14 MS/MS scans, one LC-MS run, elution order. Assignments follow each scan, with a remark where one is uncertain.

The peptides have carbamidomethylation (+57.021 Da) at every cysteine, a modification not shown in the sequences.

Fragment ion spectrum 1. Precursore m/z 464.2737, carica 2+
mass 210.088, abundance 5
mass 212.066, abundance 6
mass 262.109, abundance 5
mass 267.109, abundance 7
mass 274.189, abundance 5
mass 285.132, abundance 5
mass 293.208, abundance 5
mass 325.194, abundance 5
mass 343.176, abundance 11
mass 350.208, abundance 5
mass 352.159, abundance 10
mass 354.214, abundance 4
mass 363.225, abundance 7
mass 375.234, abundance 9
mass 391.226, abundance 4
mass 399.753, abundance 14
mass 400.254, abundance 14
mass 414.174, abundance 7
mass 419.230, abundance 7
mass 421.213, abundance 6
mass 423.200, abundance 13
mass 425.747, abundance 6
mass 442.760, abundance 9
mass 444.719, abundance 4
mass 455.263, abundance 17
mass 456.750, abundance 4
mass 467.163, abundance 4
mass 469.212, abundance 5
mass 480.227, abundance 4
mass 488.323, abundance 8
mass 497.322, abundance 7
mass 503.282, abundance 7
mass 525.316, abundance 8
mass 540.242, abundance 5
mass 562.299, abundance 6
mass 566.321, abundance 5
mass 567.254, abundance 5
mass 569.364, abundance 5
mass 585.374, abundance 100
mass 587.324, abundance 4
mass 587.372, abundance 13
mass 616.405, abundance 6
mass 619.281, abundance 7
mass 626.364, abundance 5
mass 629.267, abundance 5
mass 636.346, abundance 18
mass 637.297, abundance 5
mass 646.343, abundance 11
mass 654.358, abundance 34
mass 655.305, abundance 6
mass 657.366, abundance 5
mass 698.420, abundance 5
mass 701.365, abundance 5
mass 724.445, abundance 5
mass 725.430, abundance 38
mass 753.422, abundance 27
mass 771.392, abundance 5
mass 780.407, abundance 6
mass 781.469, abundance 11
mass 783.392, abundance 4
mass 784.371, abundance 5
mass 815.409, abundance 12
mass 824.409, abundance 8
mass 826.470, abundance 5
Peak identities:
y2 +VR 274.19
y3 +T 375.23
y4 +I 488.32
y5 +P 585.37
y7 2+ +GR 399.75
b3 +EGR 343.18
b6 +PIT 654.36
b7 +V 753.42
y6-NH3 724.45
y7-NH3 781.47
b4-NH3 423.20
b6-H2O 636.35
a6 626.36
a7 725.43
prec-H2O 2+ 455.26
y7 2+ iso1 400.25
ID: EGRPITVR
Certainty: probable
Calculated mass: 926.5298 Da
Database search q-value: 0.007

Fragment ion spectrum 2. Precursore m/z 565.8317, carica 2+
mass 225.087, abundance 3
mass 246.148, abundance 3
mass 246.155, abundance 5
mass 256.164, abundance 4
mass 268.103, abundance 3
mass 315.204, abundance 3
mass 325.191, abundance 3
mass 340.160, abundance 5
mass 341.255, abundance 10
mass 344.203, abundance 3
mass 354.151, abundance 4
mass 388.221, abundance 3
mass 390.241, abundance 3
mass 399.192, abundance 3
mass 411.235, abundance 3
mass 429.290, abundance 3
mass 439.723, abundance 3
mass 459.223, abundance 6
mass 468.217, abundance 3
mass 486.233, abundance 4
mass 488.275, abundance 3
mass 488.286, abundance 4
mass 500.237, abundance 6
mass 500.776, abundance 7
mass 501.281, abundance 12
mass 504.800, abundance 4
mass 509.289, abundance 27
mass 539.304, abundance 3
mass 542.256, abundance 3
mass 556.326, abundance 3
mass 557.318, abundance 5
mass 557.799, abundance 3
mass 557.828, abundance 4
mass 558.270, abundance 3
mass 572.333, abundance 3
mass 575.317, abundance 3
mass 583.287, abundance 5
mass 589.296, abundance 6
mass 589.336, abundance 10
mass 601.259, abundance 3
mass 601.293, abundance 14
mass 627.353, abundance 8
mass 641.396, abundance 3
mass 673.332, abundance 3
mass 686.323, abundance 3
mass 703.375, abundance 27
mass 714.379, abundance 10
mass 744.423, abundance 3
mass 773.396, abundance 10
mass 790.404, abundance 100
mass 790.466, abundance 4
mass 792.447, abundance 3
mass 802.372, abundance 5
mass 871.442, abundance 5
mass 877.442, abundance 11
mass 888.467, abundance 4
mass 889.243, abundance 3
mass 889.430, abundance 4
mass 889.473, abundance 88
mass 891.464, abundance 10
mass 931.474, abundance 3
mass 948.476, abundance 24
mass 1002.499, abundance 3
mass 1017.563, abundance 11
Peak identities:
y2 +AR 246.16
y4 +IE 488.29
y5 +T 589.34
y6 +N 703.38
y7 +S 790.40
y8 +V 889.47
y9 +K 1017.56
y9 2+ 509.29
b3 +IKV 341.26
y9-NH3 2+ 500.78
prec-NH3 2+ 557.32
int(KVS) 315.20
ID: IKVSNTIEAR
Certainty: secure
Calculated mass: 1129.6455 Da
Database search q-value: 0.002

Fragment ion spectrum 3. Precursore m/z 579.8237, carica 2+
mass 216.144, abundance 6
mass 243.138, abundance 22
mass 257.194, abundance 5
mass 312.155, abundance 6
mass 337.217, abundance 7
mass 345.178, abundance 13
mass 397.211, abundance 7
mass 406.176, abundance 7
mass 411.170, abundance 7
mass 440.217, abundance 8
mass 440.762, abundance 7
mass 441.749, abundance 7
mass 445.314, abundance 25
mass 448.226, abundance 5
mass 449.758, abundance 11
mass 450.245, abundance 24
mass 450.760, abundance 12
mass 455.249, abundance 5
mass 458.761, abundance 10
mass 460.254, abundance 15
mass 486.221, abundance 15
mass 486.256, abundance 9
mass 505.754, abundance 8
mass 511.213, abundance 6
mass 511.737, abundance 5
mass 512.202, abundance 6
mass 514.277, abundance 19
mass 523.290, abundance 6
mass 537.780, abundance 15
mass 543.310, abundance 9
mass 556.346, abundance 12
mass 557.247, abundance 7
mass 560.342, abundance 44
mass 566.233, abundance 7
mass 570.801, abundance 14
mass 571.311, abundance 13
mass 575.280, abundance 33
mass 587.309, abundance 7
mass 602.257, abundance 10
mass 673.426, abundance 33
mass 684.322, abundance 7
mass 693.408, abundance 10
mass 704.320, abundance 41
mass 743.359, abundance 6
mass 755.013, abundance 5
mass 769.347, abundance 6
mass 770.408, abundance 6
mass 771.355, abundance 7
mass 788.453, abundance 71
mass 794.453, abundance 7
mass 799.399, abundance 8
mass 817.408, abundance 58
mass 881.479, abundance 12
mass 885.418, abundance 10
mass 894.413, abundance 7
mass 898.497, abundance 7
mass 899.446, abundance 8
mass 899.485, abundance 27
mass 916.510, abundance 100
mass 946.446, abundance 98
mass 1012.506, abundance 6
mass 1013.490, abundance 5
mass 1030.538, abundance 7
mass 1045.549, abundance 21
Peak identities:
y4 445.31
y5 +D 560.34
y6 +I 673.43
y6 2+ 337.22
y7 +D 788.45
y8 +Q 916.51
y8 2+ 458.76
y9 +E 1045.55
b2 +LE 243.14
b4 +QD 486.22
b7 +IDG 771.36
y5-NH3 543.31
y8-H2O 898.50
y8-NH3 899.49
y8-H2O 2+ 449.76
y8-NH3 2+ 450.25
y9-H2O 2+ 514.28
a7 743.36
prec-NH3 2+ 571.31
ID: LEQDIDGLKK
Certainty: probable
Calculated mass: 1157.6292 Da
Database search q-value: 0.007

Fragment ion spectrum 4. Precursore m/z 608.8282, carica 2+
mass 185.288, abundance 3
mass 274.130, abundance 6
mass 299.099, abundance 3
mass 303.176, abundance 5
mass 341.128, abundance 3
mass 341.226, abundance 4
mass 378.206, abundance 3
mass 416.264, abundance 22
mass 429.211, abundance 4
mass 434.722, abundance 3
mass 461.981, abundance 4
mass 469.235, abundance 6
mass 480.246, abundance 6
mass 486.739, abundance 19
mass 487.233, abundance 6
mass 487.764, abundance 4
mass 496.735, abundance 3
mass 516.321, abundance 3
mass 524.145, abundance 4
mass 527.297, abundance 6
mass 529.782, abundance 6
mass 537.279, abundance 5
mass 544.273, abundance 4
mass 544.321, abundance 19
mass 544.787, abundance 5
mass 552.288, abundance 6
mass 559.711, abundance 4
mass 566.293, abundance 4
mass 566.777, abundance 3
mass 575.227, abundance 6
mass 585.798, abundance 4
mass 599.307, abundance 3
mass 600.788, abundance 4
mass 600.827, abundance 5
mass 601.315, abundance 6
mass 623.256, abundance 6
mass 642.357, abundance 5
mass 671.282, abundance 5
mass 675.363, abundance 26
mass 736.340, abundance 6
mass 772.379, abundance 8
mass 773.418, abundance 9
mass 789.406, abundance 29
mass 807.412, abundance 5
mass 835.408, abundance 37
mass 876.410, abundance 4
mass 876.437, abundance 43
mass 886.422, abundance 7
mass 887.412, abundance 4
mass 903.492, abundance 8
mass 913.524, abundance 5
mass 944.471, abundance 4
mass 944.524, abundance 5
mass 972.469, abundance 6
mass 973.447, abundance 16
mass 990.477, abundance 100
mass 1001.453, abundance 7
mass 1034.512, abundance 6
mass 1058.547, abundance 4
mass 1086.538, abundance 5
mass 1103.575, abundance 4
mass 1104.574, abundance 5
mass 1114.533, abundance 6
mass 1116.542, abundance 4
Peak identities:
y5 675.36
y7 +GG 789.41
y8 +S 876.44
y9 +N 990.48
y10 +I 1103.58
y10 2+ 552.29
b3 +IIN 341.23
y7-NH3 772.38
y9-H2O 972.47
y9-NH3 973.45
y9-H2O 2+ 486.74
y9-NH3 2+ 487.23
y10-NH3 1086.54
y10 iso1 1104.57
ID: IINSGGQRSER
Certainty: favoured

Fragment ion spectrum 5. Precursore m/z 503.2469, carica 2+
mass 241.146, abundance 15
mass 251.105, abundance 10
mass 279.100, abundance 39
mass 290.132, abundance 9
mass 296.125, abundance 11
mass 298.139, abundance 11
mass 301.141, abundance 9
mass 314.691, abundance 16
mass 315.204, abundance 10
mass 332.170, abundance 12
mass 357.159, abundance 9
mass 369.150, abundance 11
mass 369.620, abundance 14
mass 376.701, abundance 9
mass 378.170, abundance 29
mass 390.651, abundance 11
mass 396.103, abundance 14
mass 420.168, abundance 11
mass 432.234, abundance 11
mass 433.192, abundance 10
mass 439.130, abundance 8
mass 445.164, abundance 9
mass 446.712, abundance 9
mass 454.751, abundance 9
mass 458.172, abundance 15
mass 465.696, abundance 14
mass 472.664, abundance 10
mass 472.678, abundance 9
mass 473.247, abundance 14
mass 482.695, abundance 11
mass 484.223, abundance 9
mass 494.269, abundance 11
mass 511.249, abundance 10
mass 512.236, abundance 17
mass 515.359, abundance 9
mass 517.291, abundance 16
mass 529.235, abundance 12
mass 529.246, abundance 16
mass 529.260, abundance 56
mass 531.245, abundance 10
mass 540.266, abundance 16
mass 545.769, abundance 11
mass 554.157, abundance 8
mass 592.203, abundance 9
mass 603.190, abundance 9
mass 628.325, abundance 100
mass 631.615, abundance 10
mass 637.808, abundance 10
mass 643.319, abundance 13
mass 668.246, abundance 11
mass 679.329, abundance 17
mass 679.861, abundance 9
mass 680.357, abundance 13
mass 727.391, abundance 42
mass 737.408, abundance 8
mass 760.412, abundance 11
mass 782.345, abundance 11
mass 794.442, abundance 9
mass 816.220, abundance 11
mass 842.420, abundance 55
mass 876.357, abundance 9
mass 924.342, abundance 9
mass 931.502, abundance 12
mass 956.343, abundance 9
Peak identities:
y4 529.26
y5 +V 628.33
y6 +V 727.39
y7 +D 842.42
b2 +YD 279.10
b3 +V 378.17
y4-H2O 511.25
y4-NH3 512.24
a2 251.11
int(VCP) 357.16
ID: YDVVCPPR
Certainty: favoured

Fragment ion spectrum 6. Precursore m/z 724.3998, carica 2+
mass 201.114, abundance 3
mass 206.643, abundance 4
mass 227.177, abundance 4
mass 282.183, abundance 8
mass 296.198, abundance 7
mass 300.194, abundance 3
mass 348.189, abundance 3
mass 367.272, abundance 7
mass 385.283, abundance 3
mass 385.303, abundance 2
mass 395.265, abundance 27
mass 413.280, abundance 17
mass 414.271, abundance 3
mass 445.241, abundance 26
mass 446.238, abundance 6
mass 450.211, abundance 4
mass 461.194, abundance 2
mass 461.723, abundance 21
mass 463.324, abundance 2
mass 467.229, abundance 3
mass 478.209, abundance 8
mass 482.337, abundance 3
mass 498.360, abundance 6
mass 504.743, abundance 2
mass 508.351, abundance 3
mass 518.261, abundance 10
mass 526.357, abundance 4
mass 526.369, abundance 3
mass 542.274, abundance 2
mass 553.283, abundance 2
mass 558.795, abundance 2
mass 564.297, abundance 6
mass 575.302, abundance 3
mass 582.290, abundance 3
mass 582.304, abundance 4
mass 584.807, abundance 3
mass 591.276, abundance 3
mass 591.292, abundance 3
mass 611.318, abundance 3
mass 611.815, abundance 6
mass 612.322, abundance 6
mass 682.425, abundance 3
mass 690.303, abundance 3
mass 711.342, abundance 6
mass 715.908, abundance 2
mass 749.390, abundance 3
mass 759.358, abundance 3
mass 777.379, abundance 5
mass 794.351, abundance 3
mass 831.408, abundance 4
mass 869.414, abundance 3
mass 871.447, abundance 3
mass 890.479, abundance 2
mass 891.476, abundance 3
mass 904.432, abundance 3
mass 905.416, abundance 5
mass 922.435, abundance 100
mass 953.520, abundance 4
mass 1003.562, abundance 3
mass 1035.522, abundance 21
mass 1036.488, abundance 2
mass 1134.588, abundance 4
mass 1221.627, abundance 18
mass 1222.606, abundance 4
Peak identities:
y3 +NSK 348.19
y4 +P 445.24
y5 +H 582.30
y6 +E 711.34
y8 +PN 922.44
y8 2+ 461.72
y9 +L 1035.52
y9 2+ 518.26
b3 +VIS 300.19
b4 +I 413.28
b5 +L 526.36
b9 1003.56
y5-H2O 564.30
y8-H2O 904.43
y8-NH3 905.42
b3-H2O 282.18
b4-H2O 395.27
b5-H2O 508.35
a4 385.28
int(IL) 227.18
int(PNEH) 478.21
ID: VISILPNEHPNSK
Certainty: secure
Calculated mass: 1446.7831 Da
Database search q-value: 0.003

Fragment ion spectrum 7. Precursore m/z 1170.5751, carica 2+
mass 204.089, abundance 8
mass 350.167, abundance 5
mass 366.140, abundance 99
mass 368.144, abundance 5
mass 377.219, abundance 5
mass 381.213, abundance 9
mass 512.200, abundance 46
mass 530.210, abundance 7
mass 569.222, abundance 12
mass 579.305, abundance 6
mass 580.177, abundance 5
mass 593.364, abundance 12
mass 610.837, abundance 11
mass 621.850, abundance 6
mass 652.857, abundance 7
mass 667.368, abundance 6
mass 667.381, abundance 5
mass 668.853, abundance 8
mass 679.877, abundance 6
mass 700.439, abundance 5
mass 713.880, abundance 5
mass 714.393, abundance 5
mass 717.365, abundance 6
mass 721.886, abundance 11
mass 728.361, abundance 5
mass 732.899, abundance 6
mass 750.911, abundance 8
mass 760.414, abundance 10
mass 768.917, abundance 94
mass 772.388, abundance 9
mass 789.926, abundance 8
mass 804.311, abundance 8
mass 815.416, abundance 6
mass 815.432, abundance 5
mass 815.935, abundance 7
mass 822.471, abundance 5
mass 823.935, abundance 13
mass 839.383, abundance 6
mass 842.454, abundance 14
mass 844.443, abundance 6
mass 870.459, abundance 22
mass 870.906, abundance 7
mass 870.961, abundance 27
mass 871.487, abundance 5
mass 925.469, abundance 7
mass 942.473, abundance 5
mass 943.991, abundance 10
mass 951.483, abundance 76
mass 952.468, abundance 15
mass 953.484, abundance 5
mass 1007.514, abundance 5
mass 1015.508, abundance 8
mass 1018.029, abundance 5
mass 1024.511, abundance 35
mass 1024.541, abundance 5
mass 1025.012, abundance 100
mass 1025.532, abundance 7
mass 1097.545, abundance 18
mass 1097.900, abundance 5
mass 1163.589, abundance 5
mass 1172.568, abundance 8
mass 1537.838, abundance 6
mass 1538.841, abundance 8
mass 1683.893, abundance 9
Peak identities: no assignments
ID: no reliable match

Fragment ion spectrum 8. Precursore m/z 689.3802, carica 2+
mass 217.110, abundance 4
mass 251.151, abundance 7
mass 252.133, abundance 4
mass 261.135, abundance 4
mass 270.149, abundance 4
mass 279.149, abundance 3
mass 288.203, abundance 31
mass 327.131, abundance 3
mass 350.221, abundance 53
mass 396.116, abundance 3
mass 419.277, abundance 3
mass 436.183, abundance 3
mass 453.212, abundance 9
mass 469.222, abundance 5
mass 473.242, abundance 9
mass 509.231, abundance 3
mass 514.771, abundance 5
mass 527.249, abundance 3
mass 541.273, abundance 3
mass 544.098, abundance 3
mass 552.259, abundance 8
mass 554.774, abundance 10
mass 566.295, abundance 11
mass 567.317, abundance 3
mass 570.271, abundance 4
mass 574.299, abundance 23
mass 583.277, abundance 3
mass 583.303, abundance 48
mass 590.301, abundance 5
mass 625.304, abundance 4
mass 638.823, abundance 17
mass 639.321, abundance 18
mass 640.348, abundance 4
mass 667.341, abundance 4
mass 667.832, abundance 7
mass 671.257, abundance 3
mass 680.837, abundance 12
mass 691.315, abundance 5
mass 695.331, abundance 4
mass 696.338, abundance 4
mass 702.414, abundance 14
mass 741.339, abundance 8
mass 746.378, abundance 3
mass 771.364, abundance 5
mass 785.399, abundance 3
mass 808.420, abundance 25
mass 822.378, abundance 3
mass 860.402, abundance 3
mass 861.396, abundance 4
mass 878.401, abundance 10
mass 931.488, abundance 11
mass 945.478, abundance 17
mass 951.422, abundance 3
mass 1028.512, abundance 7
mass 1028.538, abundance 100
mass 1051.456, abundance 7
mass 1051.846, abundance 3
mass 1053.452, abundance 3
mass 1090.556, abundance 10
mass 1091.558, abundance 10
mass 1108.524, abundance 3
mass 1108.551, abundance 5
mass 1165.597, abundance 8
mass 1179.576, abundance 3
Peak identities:
y2 +IR 288.20
y6 702.41
y8 +ND 931.49
y9 +P 1028.54
y9 2+ 514.77
y10 +H 1165.60
y10 2+ 583.30
b3 +VIH 350.22
b10 1090.56
y10-H2O 2+ 574.30
int(IH) 251.15
int(PND) 327.13
int(PNDSI) 527.25
b10 iso1 1091.56
ID: VIHPNDSIVDIR
Certainty: favoured

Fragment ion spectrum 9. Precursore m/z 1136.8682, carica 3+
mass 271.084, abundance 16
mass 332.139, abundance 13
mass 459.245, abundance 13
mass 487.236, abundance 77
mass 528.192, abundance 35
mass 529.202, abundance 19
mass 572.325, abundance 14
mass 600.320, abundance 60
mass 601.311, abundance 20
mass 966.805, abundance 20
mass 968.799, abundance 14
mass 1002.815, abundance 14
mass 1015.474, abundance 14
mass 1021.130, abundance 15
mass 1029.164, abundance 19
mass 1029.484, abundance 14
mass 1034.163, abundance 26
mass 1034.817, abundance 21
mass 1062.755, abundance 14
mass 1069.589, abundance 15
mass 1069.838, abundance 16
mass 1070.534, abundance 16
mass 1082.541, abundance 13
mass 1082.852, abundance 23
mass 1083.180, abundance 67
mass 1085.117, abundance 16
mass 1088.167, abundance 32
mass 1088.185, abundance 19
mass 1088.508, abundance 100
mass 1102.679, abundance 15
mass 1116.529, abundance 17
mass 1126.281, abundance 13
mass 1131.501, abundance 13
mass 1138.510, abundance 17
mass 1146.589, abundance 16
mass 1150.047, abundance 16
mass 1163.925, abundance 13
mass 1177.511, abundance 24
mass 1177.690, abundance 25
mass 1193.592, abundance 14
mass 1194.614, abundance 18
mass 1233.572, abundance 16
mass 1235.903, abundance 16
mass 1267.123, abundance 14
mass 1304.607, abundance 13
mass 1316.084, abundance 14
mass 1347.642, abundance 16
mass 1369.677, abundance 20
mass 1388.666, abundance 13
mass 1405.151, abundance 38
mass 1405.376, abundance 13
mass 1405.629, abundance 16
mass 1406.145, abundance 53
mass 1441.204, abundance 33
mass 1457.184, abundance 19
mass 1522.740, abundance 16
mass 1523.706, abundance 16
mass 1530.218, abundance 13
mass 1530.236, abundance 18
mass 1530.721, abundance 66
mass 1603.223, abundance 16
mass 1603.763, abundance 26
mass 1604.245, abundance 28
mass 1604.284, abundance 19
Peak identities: no assignments
ID: unidentified

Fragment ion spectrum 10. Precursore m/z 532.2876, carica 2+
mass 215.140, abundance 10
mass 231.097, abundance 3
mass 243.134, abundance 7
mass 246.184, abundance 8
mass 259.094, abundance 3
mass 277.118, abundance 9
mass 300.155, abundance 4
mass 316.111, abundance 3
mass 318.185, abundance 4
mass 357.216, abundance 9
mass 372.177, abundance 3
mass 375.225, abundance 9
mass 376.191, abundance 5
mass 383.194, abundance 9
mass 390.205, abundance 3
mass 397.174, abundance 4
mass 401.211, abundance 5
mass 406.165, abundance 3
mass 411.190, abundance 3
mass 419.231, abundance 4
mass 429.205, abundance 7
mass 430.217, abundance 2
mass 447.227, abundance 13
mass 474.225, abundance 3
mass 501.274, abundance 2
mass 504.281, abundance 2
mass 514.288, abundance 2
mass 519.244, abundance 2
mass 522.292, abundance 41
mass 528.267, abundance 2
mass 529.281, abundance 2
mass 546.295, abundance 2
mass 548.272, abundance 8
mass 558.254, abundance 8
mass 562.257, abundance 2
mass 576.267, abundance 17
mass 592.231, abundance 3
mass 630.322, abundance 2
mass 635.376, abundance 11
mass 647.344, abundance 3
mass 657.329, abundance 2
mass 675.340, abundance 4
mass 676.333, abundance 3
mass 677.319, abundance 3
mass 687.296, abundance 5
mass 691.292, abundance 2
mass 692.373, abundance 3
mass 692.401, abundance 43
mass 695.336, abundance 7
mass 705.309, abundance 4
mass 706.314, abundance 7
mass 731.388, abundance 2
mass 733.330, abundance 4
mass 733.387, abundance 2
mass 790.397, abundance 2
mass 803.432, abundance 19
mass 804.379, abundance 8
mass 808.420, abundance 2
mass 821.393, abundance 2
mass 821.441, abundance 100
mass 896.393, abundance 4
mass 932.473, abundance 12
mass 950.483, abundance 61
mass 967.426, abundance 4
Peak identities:
y2 +VK 246.18
y3 +E 375.23
y4 +F 522.29
y5 +I 635.38
y6 +G 692.40
y7 +E 821.44
y8 +E 950.48
b2 +IE 243.13
b3 +E 372.18
b4 +G 429.21
y3-H2O 357.22
y4-H2O 504.28
y7-H2O 803.43
y8-H2O 932.47
b4-H2O 411.19
a2 215.14
int(EE-CO) 231.10
int(EE) 259.09
int(FE) 277.12
int(EGI) 300.16
int(GIF) 318.19
int(IFE) 390.21
int(EGIF) 447.23
ID: IEEGIFEVK
Certainty: secure
Calculated mass: 1062.5597 Da
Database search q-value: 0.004

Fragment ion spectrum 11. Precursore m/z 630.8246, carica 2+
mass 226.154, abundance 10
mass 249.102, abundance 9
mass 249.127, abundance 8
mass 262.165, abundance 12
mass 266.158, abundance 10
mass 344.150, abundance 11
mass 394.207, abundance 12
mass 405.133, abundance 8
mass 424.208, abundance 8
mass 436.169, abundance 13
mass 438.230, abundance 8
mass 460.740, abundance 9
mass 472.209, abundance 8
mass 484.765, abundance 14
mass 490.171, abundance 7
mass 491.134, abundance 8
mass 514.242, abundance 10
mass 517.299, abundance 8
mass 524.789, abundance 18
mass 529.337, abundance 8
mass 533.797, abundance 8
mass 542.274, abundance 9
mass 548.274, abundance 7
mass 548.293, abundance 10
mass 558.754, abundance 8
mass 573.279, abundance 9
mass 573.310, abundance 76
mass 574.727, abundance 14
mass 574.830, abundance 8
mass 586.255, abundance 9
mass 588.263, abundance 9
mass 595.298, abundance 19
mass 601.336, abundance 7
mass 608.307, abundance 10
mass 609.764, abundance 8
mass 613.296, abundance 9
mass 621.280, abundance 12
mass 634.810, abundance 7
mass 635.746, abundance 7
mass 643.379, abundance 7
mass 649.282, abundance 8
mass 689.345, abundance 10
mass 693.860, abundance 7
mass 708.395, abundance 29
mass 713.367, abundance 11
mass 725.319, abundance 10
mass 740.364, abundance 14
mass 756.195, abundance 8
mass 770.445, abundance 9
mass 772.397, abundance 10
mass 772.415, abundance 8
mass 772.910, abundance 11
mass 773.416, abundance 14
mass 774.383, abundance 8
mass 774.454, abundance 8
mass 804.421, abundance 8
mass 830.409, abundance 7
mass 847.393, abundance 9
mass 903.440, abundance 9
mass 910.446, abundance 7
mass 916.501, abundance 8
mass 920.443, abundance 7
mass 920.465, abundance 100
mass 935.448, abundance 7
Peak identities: no assignments
ID: unassigned

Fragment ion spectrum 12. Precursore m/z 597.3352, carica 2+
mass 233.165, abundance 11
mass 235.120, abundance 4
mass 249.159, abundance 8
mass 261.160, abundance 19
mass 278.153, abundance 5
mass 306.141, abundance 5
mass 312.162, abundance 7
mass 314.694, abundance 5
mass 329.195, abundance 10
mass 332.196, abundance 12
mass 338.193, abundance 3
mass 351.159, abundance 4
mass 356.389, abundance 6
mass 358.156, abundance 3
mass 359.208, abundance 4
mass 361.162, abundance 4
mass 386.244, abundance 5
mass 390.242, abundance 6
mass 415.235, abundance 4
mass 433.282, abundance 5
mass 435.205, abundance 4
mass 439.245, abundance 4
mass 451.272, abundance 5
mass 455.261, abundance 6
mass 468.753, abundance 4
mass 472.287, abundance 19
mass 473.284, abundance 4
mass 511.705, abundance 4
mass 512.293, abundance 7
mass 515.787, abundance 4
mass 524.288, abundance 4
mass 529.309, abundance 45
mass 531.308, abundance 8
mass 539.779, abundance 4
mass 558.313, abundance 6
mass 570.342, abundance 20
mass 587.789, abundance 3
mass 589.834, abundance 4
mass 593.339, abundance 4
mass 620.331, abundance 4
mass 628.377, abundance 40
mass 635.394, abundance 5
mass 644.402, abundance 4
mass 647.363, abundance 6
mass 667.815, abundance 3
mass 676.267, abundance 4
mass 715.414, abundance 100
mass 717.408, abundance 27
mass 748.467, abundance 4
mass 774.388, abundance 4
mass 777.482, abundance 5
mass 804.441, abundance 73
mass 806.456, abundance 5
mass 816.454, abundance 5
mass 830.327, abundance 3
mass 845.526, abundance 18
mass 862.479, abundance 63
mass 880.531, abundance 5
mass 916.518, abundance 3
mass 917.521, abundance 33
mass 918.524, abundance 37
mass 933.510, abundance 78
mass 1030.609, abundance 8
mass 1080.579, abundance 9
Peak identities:
y3 +PGR 329.20
y5 +LQ 570.34
y6 +F 717.41
y6 2+ 359.21
y7 +S 804.44
y8 +L 917.52
y9 +I 1030.61
b3 +YIL 390.24
y4-H2O 439.25
a2 249.16
y8 iso1 918.52
ID: YILSFLQPGR
Certainty: probable
Calculated mass: 1192.6604 Da
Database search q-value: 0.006

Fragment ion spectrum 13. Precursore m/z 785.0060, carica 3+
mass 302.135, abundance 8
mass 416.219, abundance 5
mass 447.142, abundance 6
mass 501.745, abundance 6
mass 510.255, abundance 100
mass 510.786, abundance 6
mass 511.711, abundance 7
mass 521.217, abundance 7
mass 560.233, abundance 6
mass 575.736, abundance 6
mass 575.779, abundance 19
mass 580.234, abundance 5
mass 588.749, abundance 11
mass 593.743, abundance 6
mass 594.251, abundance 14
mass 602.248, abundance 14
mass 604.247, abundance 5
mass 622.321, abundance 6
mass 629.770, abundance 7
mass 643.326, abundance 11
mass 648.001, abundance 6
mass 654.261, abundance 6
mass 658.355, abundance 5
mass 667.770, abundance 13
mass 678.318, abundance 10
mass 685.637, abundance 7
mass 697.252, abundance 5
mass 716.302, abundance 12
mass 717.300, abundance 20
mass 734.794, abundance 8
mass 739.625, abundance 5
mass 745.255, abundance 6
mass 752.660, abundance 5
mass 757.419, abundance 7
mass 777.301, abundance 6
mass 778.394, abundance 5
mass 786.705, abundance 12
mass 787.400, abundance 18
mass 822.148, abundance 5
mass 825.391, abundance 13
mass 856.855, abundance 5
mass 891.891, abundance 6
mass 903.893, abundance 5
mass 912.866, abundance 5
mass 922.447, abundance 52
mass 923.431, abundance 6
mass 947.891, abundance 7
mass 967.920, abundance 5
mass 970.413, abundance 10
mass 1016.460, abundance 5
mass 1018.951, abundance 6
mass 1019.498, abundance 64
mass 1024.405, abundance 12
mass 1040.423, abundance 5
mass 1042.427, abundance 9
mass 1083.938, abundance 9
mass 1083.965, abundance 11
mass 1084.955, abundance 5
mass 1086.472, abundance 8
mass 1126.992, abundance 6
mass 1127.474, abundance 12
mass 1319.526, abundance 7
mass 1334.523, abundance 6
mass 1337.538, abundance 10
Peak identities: no assignments
ID: not identified

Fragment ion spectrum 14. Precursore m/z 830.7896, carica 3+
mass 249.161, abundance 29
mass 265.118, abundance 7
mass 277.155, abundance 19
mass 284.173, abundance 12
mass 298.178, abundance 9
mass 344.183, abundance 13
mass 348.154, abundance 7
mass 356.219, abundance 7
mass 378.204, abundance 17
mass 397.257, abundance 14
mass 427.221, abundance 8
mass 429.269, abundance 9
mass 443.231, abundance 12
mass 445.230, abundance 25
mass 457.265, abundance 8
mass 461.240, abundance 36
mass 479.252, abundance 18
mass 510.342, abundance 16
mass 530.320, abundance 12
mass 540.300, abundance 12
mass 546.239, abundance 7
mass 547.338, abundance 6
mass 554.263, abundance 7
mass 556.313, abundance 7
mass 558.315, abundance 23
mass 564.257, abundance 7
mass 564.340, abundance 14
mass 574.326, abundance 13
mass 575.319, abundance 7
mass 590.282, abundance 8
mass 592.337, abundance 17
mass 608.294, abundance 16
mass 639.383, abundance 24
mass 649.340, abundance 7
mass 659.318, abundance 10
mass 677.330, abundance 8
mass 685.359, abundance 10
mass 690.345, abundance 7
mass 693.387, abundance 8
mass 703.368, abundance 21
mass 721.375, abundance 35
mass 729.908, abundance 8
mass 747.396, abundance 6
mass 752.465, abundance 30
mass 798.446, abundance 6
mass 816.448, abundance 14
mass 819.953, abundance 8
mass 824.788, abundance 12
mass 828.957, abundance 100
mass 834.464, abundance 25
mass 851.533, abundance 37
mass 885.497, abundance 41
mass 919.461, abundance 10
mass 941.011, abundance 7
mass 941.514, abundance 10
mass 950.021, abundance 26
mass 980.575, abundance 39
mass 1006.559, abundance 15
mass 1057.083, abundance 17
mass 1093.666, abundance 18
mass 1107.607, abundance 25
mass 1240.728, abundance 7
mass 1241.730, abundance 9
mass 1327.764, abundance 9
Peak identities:
y4 530.32
y11 2+ 693.39
y14 2+ +TIG 828.96
y18 2+ 1057.08
y19 2+ +T 1107.61
b2 +YL 277.16
b3 +T 378.20
b7 834.46
y14-H2O 2+ 819.95
b7-H2O 816.45
a2 249.16
prec-H2O 3+ 824.79
int(TIE) 344.18
int(IEL) 356.22
int(LTTI) 429.27
int(ELTT) 445.23
int(LTIE) 457.27
ID: YLTIELTTIGIDGQKWQELIR
Certainty: outside chance
Could also be: YLTIETLTIGIDGQKWQELIR, outside chance
The peaks leave doubt about the order of one residue pair.

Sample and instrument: Taxonomy: Adineta vaga. Proteolysis: trypsin. The mass spectrometer was timsTOF Pro.